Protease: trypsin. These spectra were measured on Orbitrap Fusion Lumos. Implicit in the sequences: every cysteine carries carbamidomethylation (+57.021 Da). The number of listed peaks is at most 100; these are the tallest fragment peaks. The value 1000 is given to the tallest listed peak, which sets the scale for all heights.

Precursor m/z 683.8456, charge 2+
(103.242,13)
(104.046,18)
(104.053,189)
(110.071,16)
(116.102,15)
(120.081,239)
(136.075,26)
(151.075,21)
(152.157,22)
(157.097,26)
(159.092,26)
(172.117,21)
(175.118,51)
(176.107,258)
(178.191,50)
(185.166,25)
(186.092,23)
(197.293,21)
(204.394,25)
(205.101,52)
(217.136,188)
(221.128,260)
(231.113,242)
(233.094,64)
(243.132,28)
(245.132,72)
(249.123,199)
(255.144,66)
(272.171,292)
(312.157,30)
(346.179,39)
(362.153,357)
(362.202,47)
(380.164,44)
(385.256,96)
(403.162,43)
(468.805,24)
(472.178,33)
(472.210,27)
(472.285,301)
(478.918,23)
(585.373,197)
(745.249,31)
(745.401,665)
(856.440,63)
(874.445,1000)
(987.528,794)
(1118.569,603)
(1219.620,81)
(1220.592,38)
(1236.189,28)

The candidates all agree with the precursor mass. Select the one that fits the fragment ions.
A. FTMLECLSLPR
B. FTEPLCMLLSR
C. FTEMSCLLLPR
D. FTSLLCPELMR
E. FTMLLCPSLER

Option A. Match counts for b and y ions: 12 for A, 4 for B, 6 for C, 4 for D and 7 for E.

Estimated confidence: 99%
Peak identities: 175.118 (y1); 272.171 (y2); 385.256 (y3); 472.285 (y4); 585.373 (y5); 745.401 (y6); 874.445 (y7); 987.528 (y8); 1118.569 (y9); 1219.620 (y10); 249.123 (b2); 380.164 (b3); 255.144 (y2-NH3); 856.440 (y7-H2O); 231.113 (b2-H2O); 362.153 (b3-H2O); 221.128 (a2); 205.101 (int TM-CO); 217.136 (int ML-CO); 233.094 (int TM); 243.132 (int LE); 245.132 (int ML); 346.179 (int TML); 403.162 (int LEC); 104.053 (imm M); 120.081 (imm F)